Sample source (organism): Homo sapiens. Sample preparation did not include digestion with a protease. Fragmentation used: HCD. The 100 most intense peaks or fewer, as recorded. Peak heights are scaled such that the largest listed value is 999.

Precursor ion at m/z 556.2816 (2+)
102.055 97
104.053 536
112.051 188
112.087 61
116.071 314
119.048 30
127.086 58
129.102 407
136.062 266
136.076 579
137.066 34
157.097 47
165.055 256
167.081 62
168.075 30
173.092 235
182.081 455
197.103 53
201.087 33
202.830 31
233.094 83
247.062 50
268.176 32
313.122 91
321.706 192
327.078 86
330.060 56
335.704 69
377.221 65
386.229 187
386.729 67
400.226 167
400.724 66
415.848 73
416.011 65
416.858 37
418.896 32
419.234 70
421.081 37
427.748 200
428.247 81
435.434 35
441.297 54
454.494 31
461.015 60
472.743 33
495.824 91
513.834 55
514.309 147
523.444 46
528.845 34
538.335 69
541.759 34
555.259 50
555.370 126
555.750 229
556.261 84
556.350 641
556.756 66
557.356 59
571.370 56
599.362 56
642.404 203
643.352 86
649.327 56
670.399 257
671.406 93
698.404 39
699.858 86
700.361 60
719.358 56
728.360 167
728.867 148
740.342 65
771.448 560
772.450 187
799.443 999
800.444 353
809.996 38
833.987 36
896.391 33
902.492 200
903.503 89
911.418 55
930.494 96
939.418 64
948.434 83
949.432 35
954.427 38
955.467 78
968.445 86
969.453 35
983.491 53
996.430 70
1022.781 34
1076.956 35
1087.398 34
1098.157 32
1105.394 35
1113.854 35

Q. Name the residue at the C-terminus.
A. Y = tyrosine.

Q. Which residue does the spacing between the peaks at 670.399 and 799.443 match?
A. A difference of 129.044 is observed; it matches glutamate (E), residue mass 129.043.

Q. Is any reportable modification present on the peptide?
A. Modifications to report: none.

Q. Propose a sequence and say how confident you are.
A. {"GVKRSAAEMY": "99%"}

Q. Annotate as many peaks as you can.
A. y1 (182.081), y2 (313.122), y8 (955.467), b2 (157.097), b4 (441.297), b6 (599.362), b7 (670.399), b7²⁺ (335.704), b8 (799.443), b8²⁺ (400.226), a2 (129.102), a6 (571.370), a7 (642.404), a8 (771.448), imm. E (102.055), imm. M (104.053), imm. R-NH3 (112.087), imm. Y (136.076), b8²⁺ iso1 (400.724), b7 iso1 (671.406), a8 iso1 (772.450), b8 iso1 (800.444)

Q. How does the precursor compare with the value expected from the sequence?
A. We calculate m/z 556.2819, so the error is -0.5 ppm.

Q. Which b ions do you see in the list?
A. b2, b4, b6, b7 and b8.